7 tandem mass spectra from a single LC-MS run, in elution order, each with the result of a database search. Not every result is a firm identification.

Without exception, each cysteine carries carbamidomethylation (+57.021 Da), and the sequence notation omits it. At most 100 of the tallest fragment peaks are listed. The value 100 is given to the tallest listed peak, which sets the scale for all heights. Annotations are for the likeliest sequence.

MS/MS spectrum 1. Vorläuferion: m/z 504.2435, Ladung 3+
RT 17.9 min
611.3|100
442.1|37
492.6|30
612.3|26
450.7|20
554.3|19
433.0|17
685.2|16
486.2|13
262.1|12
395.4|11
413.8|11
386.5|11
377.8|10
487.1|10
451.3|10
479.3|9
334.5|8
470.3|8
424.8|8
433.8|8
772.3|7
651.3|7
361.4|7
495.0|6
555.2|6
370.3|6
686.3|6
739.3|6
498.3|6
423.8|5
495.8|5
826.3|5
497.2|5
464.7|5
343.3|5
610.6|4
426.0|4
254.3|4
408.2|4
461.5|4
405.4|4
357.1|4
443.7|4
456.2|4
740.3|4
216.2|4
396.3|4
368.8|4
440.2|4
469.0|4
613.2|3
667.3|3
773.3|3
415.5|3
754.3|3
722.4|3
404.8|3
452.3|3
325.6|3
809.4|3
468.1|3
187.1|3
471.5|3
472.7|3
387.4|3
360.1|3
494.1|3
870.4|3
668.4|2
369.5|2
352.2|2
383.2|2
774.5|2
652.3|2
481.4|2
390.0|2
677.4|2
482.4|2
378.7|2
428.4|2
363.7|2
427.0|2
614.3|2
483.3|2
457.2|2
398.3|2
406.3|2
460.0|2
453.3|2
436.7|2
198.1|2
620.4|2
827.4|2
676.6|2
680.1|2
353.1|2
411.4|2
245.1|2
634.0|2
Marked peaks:
254.3: y2 +TK[Label:13C(6)]
440.2: y4 +SV
497.2: y5 +G
554.3: y6 +G
611.3: y7 +G
739.3: y8 +Q
826.3: y9 +S
413.8: y9(2+)
383.2: b4
685.2: b7 +SSQ
772.3: b8 +S
386.5: b8(2+)
450.7: b9(2+) +Q
377.8: b8-H2O(2+)
470.3: b5 or b10-H2O(2+)
479.3: b10(2+) or y5-H2O
555.2: y6 iso1
612.3: y7 iso1
686.3: b7 iso1
773.3: b8 iso1
827.4: y9 iso1
Best match: ASSHSSQSQGGGSVTK[Label:13C(6)], 99%
Modified residues: a heavy SILAC label on K16
Formula: C52[13C]6H97N21O26
Intensity explained: 43%
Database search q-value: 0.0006

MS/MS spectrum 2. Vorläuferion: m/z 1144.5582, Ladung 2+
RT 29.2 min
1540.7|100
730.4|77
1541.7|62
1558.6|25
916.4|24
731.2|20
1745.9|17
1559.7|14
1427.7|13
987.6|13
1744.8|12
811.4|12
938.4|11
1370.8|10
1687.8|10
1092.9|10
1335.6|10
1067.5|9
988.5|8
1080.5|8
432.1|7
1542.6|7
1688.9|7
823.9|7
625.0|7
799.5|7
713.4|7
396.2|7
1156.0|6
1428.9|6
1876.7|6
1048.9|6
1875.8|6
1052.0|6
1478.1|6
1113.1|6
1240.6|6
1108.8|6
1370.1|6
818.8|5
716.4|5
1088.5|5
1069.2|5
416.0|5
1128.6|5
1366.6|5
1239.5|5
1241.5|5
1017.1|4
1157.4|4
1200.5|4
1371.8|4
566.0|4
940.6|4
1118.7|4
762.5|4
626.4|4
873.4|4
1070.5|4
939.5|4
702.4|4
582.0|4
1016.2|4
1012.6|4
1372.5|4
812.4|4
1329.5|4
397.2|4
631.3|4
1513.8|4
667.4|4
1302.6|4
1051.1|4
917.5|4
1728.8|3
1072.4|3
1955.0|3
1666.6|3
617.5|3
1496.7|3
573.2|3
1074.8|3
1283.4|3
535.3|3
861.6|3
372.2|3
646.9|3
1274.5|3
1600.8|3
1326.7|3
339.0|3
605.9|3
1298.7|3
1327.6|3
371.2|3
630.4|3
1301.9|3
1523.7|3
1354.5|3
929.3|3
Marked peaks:
432.1: y4
730.4: y7 +P[Oxidation]GK
916.4: y9 +GE
1088.5: y11 +TA
1370.8: y14 +PKG
1427.7: y15 +G
1540.7: y16 +P[Oxidation]
1687.8: y17 +F
1744.8: y18 +G
1875.8: y19 +M
938.4: y19(2+)
1052.0: y22(2+) +AGV
1200.5: b13
1372.5: b15 +TA
1558.6: b17 +GE
1728.8: b19 +P[Oxidation]G
713.4: y7-NH3
1523.7: y16-NH3
396.2: b5-NH3
987.6: y10 or a11
917.5: y9 iso1
1371.8: y14 iso1
1541.7: y16 iso1
1559.7: b17 iso1
1688.9: y17 iso1
1876.7: y19 iso1
Best match: GQAGVMGFP[Oxidation]GPKGTAGEP[Oxidation]GKAGER, 75%

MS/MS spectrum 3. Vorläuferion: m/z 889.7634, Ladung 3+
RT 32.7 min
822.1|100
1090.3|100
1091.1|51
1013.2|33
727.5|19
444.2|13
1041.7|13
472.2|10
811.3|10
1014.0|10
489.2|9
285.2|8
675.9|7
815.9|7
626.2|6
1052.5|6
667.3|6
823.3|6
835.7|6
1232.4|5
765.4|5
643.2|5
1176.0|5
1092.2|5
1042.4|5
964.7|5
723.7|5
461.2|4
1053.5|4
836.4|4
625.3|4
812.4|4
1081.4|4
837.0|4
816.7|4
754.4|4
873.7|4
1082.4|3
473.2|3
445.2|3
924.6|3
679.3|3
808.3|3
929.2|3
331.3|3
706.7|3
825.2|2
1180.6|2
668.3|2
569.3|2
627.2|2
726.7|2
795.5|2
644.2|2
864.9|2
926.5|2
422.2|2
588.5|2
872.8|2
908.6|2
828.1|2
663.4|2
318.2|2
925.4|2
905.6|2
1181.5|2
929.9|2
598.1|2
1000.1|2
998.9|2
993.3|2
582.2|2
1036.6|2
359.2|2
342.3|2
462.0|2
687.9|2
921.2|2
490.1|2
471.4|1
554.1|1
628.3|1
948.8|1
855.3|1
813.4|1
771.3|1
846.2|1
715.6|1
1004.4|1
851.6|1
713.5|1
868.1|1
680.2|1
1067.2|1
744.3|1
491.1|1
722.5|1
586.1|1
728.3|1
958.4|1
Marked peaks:
667.3: y7
754.4: y8 +S
811.3: y9 +G
924.6: y10 +I
1052.5: y12 +GA
1180.6: y13 +Q
1013.2: y23(2+)
1041.7: y24(2+) +G
1090.3: y25(2+) +P
727.5: y25(3+)
822.1: y28(3+) +P[Oxidation]GN
489.2: b5
643.2: b7 +PG
808.3: b18(2+)
472.2: b5-NH3
569.3: b6-NH3
625.3: b7-H2O
626.2: b7-NH3
473.2: b5-NH3 iso1
490.1: b5 iso1
627.2: b7-NH3 iso1
644.2: b7 iso1
668.3: y7 iso1
812.4: y9 iso1
925.4: y10 iso1
1053.5: y12 iso1
1181.5: y13 iso1
Best match: GFP[Oxidation]GNPGPP[Oxidation]GSPGAAGHQGAIGSP[Oxidation]GPAGPR, 65%

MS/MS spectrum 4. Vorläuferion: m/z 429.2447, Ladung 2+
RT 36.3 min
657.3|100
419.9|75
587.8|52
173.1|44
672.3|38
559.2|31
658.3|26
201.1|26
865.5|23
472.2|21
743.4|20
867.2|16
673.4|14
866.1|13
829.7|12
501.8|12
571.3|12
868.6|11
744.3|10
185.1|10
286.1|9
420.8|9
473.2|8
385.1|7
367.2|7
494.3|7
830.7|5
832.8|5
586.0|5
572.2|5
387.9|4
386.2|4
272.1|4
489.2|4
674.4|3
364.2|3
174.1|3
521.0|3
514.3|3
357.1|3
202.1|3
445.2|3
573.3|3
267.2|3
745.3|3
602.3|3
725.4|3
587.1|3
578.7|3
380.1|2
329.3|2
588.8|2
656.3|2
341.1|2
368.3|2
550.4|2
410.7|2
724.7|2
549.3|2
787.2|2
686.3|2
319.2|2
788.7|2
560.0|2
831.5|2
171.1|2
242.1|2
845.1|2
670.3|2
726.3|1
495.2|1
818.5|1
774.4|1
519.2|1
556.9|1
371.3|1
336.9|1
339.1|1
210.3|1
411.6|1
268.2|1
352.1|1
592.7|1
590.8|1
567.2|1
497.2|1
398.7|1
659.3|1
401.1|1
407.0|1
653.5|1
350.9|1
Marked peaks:
267.2: y3 +GGK[Label:13C(6)]
380.1: y4 +L
494.3: y5 +N
657.3: y6 +Y
329.3: y6(2+)
201.1: b2 +SL
364.2: b3 +Y
173.1: a2
419.9: p-H2O(2+)
495.2: y5 iso1
658.3: y6 iso1
Best match: SLYNLGGK[Label:13C(6)], 95%
Modified residues: a heavy SILAC label on K8
Formula: C32[13C]6H62N10O12
Intensity explained: 38%
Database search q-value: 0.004

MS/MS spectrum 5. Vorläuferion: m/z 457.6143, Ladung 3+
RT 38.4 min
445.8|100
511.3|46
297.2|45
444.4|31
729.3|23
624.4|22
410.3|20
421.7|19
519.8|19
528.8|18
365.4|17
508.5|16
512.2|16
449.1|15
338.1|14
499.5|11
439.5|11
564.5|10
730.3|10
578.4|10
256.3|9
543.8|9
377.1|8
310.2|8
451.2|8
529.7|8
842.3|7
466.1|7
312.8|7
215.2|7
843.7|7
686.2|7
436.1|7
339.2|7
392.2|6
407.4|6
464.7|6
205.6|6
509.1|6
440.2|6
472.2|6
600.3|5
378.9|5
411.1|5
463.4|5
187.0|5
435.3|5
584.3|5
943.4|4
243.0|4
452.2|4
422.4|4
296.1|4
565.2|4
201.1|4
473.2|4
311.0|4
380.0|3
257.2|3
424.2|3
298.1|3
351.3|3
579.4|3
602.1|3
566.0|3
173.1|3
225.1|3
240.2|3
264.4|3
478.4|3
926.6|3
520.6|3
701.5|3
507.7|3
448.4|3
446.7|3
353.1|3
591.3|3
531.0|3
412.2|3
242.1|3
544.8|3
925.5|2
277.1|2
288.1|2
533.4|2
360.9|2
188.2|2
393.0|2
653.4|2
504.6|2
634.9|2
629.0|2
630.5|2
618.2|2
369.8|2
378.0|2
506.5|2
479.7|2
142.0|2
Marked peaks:
240.2: y2 +SK[Label:13C(6)]
297.2: y3 +G
410.3: y4 +I
511.3: y5 +T
256.3: y5(2+)
624.4: y6 +L
444.4: y8(2+) +K[Label:13C(6)]E
508.5: y9(2+) +Q
499.5: y9-H2O(2+)
338.1: b3-H2O
729.3: b6-H2O
365.4: b6-H2O(2+)
421.7: b7-H2O(2+)
528.8: b9-H2O(2+)
377.1: y10(3+) or y7(2+)
411.1: y4 iso1
512.2: y5 iso1
730.3: b6-H2O iso1
Best match: ELIQK[Label:13C(6)]ELTIGSK[Label:13C(6)], 99%
Modified residues: a heavy SILAC label on K5 and a heavy SILAC label on K12
Formula: C48[13C]12H107N15O20
Intensity explained: 41%
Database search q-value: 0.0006

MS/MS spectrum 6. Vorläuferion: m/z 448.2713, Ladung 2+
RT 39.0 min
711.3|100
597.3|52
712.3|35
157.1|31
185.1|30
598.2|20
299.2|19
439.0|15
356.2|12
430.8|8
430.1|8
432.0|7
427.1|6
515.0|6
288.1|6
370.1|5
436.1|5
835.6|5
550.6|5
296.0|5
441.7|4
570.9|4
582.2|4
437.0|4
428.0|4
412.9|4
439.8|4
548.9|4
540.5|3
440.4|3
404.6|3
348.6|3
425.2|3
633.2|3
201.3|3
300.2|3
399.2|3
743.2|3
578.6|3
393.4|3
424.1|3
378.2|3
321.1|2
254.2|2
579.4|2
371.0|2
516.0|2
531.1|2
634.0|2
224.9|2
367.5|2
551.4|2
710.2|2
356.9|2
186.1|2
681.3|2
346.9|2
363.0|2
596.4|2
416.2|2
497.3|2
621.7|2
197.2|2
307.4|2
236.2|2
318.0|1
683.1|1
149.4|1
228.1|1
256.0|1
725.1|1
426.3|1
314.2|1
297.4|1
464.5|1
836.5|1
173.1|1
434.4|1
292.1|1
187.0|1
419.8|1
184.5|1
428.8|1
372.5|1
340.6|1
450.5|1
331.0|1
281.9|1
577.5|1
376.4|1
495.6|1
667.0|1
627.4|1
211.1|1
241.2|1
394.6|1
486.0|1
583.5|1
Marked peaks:
399.2: y3 +VFK[Label:13C(6)]
597.3: y5 +PT
711.3: y6 +N
356.2: y6(2+)
185.1: b2 +AL
299.2: b3 +N
743.2: b7
378.2: b4-H2O
157.1: a2
439.0: p-H2O(2+)
598.2: y5 iso1
712.3: y6 iso1
Best match: ALNPTVFK[Label:13C(6)], 99%
Modified residues: a heavy SILAC label on K8
Formula: C36[13C]6H68N10O11
Intensity explained: 60%
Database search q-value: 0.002

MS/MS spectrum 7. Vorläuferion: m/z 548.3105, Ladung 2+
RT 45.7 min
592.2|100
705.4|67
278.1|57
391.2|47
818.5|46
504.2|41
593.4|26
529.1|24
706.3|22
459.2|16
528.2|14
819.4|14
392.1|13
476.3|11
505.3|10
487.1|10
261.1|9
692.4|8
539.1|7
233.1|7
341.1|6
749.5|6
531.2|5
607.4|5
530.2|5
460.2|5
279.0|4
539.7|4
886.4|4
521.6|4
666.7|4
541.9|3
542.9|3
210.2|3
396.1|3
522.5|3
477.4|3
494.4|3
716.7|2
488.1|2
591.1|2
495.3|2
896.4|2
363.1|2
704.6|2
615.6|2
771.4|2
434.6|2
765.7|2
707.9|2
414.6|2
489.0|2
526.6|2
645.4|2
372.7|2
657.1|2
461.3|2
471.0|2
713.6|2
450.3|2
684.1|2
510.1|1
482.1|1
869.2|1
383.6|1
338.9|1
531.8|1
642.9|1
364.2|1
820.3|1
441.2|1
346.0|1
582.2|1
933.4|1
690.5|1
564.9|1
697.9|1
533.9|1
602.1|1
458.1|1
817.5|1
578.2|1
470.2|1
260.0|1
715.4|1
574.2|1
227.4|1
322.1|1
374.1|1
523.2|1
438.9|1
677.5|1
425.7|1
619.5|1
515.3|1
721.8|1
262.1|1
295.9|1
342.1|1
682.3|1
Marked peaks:
210.2: y2 +GK[Label:13C(6)]
396.1: y4 +AD
592.2: y6 +PV
705.4: y7 +L
818.5: y8 +I
278.1: b2 +YN
391.2: b3 +I
504.2: b4 +L
886.4: b8
261.1: b2-NH3
487.1: b4-NH3
476.3: a4
392.1: b3 iso1
488.1: b4-NH3 iso1
505.3: b4 iso1
593.4: y6 iso1
706.3: y7 iso1
819.4: y8 iso1
Best match: YNILPVADGK[Label:13C(6)], 99%
Modified residues: a heavy SILAC label on K10
Formula: C44[13C]6H80N12O15
Intensity explained: 68%
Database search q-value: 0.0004

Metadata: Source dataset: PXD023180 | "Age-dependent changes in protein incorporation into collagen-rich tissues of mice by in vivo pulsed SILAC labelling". This one is from Mus musculus. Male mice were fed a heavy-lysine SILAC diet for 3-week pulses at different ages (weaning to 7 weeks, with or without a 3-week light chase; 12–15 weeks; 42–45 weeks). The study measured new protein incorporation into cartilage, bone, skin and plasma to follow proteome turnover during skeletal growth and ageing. The sample: treatment: pulsed SILAC heavy lysine diet. Digestion protease: trypsin. Fragment ions were generated by CID. MS2 resolution: low (0.5 m/z tolerance).